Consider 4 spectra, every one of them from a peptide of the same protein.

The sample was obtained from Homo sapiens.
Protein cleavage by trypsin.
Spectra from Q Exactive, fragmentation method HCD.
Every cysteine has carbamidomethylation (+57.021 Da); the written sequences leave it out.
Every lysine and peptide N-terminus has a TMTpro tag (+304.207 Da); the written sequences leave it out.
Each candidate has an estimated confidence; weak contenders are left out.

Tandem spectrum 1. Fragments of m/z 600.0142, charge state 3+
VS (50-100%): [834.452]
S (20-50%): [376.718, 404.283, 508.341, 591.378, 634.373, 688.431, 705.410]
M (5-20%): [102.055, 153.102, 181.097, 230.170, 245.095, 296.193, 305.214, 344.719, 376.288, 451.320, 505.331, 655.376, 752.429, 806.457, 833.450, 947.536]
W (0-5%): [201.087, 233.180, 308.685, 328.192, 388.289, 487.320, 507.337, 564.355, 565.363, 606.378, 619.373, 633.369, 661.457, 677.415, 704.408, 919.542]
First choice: VTEAEIVPM[+15.9949]GK
Confidence: 99%
Fragment ions: 451.320 is y1, 508.341 is y2, 655.376 is y3, 328.192 is y3++, 752.429 is y4, 376.718 is y4++, 404.283 is b1, 505.331 is b2, 634.373 is b3, 705.410 is b4, 834.452 is b5, 947.536 is b6, 591.378 is y3-CH4SO, 296.193 is y3-CH4SO++, 688.431 is y4-CH4SO, 344.719 is y4-CH4SO++, 487.320 is b2-H2O, 376.288 is a1, 606.378 is a3, 677.415 is a4, 806.457 is a5, 919.542 is a6, 201.087 is internal EA, 245.095 is internal PM[+15.9949], 102.055 is imm(E), 305.214 is cleaved tag

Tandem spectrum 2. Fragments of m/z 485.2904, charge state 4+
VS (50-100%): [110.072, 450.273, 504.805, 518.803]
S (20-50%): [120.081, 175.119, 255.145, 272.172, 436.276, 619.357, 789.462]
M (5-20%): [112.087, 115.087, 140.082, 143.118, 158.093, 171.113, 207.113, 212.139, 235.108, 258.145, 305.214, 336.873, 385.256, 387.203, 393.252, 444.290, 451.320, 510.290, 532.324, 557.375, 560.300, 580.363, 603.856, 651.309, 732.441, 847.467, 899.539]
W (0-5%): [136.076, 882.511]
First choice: RLPNNHIGISFIPR
Confidence: 99%
Fragment ions: 175.119 is y1, 272.172 is y2, 385.256 is y3, 532.324 is y4, 619.357 is y5, 732.441 is y6, 789.462 is y7, 393.252 is b4++, 899.539 is b5, 450.273 is b5++, 518.803 is b6++, 603.856 is b8++, 882.511 is b13++, 158.093 is y1-NH3, 255.145 is y2-NH3, 557.375 is b2-NH3, 510.290 is b6-NH3++, 143.118 is internal IG-CO, 171.113 is internal IG, 207.113 is internal SF-CO, 235.108 is internal SF, 258.145 is internal GIS, 110.072 is imm(H), 112.087 is imm(R-NH3), 120.081 is imm(F), 305.214 is cleaved tag

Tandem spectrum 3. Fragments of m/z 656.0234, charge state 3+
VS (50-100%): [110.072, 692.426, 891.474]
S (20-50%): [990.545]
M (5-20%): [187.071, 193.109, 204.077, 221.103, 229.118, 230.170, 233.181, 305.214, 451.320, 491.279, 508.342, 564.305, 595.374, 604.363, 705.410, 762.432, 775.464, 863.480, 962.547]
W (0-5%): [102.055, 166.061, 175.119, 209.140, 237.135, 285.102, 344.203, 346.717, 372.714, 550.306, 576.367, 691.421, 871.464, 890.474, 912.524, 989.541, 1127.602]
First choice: GEITGEVHM[+15.9949]PSGK
Confidence: 99%
Fragment ions: 451.320 is y1, 508.342 is y2, 595.374 is y3, 692.426 is y4, 346.717 is y4++, 491.279 is b2, 604.363 is b3, 705.410 is b4, 762.432 is b5, 891.474 is b6, 990.545 is b7, 1127.602 is b8, 564.305 is b8++, 775.464 is y5-CH4SO, 912.524 is y6-CH4SO, 576.367 is a3, 863.480 is a6, 962.547 is a7, 187.071 is internal GE, 209.140 is internal VH-CO, 229.118 is internal EV, 237.135 is internal VH, 285.102 is internal HM[+15.9949], 102.055 is imm(E), 110.072 is imm(H), 305.214 is cleaved tag

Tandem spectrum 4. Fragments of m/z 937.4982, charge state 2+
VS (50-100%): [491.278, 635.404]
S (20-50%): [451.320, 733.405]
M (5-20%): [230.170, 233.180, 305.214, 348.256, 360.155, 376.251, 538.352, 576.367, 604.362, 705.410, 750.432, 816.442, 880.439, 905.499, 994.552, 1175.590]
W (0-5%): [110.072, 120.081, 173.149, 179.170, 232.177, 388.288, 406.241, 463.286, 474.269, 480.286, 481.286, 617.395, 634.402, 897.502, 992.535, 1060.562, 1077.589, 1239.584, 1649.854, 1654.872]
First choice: ADIEM[+15.9949]PFDPSK
Confidence: 99%
Fragment ions: 451.320 is y1, 538.352 is y2, 635.404 is y3, 750.432 is y4, 897.502 is y5, 994.552 is y6, 376.251 is b1, 491.278 is b2, 604.362 is b3, 733.405 is b4, 880.439 is b5, 1239.584 is b8, 617.395 is y3-H2O, 1077.589 is y7-CH4SO, 816.442 is b5-CH4SO, 1060.562 is b7-CH4SO, 1175.590 is b8-CH4SO, 348.256 is a1, 463.286 is a2, 576.367 is a3, 705.410 is a4, 905.499 is p-CH4SO++, 360.155 is internal PFD, 120.081 is imm(F), 305.214 is cleaved tag

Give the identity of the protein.
Filamin-B (FLNB, O75369).